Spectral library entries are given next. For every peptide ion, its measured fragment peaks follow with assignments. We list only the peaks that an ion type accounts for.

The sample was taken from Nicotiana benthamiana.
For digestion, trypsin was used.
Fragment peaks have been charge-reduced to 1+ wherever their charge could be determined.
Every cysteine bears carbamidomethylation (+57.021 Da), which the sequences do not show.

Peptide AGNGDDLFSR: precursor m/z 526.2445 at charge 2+
{101.071, 24} (a2)
{112.087, 7} (imm. R-17)
{120.081, 65} (imm. F)
{129.066, 30} (b2)
{172.071, 20} (internal-GN)
{175.119, 43} (y1)
{201.123, 9} (internal-DL-28)
{207.112, 10} (internal-FS-28)
{229.119, 5} (internal-DL)
{235.108, 5} (internal-FS)
{243.109, 13} (b3)
{262.151, 38} (y2)
{300.131, 6} (b4)
{398.131, 6} (b5-17)
{409.219, 65} (y3)
{481.721, 6} (y9-18^2+)
{522.303, 45} (y4)
{637.329, 64} (y5)
{752.356, 44} (y6)
{809.378, 100} (y7)
{906.390, 16} (y8-17)
{923.422, 27} (y8)
{963.415, 39} (y9-17)
{980.441, 20} (y9)
Certainty: 0.99